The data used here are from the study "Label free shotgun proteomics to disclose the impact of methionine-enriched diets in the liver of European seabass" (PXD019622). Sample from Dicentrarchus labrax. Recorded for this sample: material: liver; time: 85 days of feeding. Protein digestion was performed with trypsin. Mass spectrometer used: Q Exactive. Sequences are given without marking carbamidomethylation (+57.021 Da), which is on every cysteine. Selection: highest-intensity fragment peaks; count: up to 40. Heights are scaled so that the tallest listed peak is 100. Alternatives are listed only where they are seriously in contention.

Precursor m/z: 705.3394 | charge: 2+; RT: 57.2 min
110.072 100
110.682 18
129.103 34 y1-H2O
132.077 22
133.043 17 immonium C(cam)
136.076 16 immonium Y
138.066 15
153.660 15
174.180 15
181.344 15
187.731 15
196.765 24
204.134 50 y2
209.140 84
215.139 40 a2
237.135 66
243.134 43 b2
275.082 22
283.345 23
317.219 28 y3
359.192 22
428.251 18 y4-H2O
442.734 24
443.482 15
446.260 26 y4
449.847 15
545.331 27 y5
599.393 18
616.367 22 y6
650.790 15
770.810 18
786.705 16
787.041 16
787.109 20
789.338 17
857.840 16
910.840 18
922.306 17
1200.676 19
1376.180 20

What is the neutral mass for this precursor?
1408.664 Da [(m/z − 1.00728) × 2].

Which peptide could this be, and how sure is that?
LENCNYAVELGK, 0.99